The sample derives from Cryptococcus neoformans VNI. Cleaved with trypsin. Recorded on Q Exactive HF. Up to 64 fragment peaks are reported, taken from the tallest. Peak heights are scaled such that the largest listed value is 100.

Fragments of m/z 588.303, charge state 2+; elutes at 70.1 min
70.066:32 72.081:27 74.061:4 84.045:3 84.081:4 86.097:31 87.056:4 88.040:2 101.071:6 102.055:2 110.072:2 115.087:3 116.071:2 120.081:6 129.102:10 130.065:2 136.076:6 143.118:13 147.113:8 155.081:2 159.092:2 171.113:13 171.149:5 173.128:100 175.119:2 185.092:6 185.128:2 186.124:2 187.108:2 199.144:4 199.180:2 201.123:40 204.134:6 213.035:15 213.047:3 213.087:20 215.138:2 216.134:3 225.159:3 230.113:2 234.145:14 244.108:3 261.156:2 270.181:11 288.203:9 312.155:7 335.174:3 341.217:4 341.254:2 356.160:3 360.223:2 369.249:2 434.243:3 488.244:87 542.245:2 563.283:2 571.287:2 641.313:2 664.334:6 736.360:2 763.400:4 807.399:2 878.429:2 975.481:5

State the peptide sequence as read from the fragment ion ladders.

Precursor m/z 588.303, charge 2+, neutral mass 1174.591 Da.

y series, read from the C-terminus, starting from water plus a proton (19.018):
y1 147.113: +128.095 = K
y2 204.134: +57.021 = G
y3 335.174: +131.040 = M
y4 434.243: +99.069 = V
y5 563.283: +129.040 = E
y6 664.334: +101.051 = T
y7 763.400: +99.066 = V
y8 878.429: +115.029 = D
y9 975.481: +97.052 = P
Step from the final y ion to the whole peptide (MH+): 200.12 = perhaps L/I + S, or T + V (order unknown)

From these steps alone: (200.12 Da)PDVTEVMGK.

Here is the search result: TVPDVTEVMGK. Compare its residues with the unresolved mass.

Gap 200.12 -> TV (200.116)
The peptide's calculated mass is 1174.590 Da.

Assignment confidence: very high
Interpreted peaks: 147.113: y1, 204.134: y2, 335.174: y3, 434.243: y4, 563.283: y5, 664.334: y6, 763.400: y7, 878.429: y8, 975.481: y9, 488.244: y9++, 201.123: b2, 129.102: y1-H2O, 186.124: y2-H2O, 187.108: y2-NH3, 74.061: a1, 173.128: a2, 270.181: a3, 185.092: PD-CO internal, 213.087: PD internal, 312.155: VPD internal, 542.245: PDVTE internal, 641.313: PDVTEV internal, 70.066: immonium P, 72.081: immonium V, 84.045: immonium E-H2O, 84.081: immonium K-NH3, 88.040: immonium D, 102.055: immonium E